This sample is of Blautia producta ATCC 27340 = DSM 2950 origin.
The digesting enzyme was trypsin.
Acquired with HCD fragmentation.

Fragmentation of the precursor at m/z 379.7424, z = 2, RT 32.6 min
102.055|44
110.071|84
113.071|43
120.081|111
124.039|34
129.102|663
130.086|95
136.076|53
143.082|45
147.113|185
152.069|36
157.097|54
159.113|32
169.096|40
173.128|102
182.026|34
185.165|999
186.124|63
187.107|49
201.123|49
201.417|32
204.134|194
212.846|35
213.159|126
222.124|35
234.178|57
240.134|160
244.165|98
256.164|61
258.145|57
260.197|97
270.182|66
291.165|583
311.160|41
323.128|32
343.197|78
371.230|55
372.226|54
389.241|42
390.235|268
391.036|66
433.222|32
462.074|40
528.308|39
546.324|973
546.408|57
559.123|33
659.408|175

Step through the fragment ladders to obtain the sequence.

The 2+ precursor at m/z 379.7424 corresponds to a neutral mass of 757.470 Da.

y series (read from the C-terminus; start 19.018, water plus a proton):
y1 147.113: +128.095 = K
y2 204.134: +57.021 = G
y3 291.165: +87.031 = S
y4 390.235: +99.070 = V
y(n) 546.324: +156.089 = possibly R, or G + V (order not shown)
y(n) 659.408: +113.084 = L/I
MH+ minus the last y ion: 99.07 = V

b series read N-terminus first; origin at a proton (1.007):
b2 213.159: +212.152 = possibly L/I + V (order not shown)
b3 270.182: +57.023 = G

Given the precursor mass, the b ion at 270.182 and the y ion at 390.235 break bonds that are 99.07 apart: V

Result: VIGVVSGK, 757.470 Da (calculated). The mass differences alone cannot distinguish L from I.

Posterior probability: 99%
Fragment matches:
147.113  y1
204.134  y2
291.165  y3
390.235  y4
546.324  y6
659.408  y7
213.159  b2
270.182  b3
129.102  y1-18
130.086  y1-17
186.124  y2-18
187.107  y2-17
372.226  y4-18
528.308  y6-18
185.165  a2
371.230  precursor-17^2+
157.097  int(GV)
256.164  int(GVV)
343.197  int(GVVS)